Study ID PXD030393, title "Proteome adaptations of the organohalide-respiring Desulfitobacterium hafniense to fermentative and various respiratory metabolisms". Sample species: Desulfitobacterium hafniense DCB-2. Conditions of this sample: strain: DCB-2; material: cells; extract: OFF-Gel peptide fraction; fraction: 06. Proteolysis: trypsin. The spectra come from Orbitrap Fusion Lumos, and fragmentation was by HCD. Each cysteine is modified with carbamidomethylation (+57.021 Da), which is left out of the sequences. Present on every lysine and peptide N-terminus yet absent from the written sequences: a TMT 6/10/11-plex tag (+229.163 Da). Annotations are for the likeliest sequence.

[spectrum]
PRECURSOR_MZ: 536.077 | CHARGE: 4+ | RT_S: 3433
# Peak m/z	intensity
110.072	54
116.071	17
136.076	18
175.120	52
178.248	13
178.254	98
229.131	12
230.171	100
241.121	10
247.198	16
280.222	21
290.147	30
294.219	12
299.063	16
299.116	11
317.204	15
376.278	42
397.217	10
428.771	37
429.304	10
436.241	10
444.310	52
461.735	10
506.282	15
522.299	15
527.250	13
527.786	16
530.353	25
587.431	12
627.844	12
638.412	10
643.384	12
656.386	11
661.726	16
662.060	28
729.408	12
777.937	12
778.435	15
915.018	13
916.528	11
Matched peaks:
* 376.278 = y1 +K
* 530.353 = y3 +PG
* 444.310 = y4++ +K
* 643.384 = y8++
* 729.408 = y10++ +GD
* 777.937 = y11++ +P
* 587.431 = b1 +K
* 294.219 = b1++
* 428.771 = b4++ +PGD
* 627.844 = b8++
* 230.171 = intact tag
* 778.435 = y11++ isotope
First choice: KPGDEPGDKPGK, confident, 99%
Molecular formula: C84[13C]16H165N19[15N]4O27; Theoretical neutral mass: 2140.2663 Da; Cleavages seen: 6 of 11; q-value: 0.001; Protein's organism: Desulfitobacterium hafniense